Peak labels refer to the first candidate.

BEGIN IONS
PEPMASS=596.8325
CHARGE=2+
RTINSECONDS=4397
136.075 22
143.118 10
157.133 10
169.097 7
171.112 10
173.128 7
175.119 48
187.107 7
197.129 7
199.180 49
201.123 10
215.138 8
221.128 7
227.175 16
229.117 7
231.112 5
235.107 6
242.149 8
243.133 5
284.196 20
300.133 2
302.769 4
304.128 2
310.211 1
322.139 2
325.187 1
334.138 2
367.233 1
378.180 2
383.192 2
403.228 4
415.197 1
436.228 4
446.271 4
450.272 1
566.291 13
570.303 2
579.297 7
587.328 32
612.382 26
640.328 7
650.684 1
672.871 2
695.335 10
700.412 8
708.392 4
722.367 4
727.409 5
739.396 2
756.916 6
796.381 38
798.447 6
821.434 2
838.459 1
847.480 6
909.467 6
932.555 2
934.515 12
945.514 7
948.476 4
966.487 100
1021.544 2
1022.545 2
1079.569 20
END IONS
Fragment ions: 175.119 -> y1 | 403.228 -> y3 | 566.291 -> y4 | 695.335 -> y5 | 796.381 -> y6 | 909.467 -> y7 | 966.487 -> y8 | 1079.569 -> y9 | 227.175 -> b2 | 284.196 -> b3 | 948.476 -> y8-H2O | 199.180 -> a2 | 143.118 -> internal-LG-CO | 171.112 -> internal-LG | 197.129 -> internal-LT-H2O | 201.123 -> internal-LD-CO | 215.138 -> internal-LT | 229.117 -> internal-LD | 136.075 -> Y immonium
What it could be:
- ILGLTEYLDR: 99%
PTMs: none; Elemental formula: C54H89N13O17; Monoisotopic mass: 1191.6499 Da; Precursor mass error: +0.4 ppm; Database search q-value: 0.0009; Neutral mass: 1191.650 Da

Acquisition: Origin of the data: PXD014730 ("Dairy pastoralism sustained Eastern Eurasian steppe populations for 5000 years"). Sample conditions: organism: Homo sapiens (ancient); material: dental calculus; extract: demineralized, SP3 protein extraction. Digestion of the proteins employed trypsin. The mass spectrometer used for acquisition was Q Exactive.